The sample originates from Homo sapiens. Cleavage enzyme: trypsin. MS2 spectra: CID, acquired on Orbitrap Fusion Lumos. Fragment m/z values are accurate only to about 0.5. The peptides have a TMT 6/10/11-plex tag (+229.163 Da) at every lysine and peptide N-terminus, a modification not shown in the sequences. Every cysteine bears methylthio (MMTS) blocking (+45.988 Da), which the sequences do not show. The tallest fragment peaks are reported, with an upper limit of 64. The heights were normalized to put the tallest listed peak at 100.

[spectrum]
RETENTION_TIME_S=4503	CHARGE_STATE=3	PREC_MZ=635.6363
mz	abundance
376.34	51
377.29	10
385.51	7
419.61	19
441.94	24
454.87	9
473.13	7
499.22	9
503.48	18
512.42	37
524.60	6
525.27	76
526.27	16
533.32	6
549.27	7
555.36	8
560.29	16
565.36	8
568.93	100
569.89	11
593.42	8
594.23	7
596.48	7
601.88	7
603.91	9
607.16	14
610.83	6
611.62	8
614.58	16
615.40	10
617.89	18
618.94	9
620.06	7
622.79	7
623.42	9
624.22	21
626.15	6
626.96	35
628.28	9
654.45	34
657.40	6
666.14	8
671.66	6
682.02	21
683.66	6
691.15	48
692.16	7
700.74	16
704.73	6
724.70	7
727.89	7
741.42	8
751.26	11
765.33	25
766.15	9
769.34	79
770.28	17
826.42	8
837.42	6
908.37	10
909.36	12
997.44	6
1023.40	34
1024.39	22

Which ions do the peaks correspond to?
376.34 -> y1 | 525.27 -> y2 | 654.45 -> y3 | 769.34 -> y4 | 441.94 -> y5++ | 997.44 -> y6 | 499.22 -> y6++ | 565.36 -> b3 | 837.42 -> b6 | 419.61 -> b6++ | 908.37 -> b7 | 454.87 -> b7++ | 1023.40 -> b8 | 512.42 -> b8++ | 568.93 -> b9++ | 691.15 -> b11++ | 765.33 -> b12++ | 751.26 -> y4-H2O | 503.48 -> b8-H2O++ | 682.02 -> b11-H2O++ | 377.29 -> y1 M+1 | 526.27 -> y2 M+1 | 770.28 -> y4 M+1 | 1024.39 -> b8 M+1

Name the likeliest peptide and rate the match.
GFMTNGADIDECK
Estimated probability: 99%

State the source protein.
Fibrillin-1 (FBN1, P35555), residues 2395 to 2407.

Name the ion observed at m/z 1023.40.
m/z 1023.40 represents b8, namely the first 8 residues (GFMTNGAD), charge 1+.

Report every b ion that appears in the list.
b3, b6, b7, b8, b9, b11 and b12.

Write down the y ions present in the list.
y1, y2, y3, y4, y5 and y6.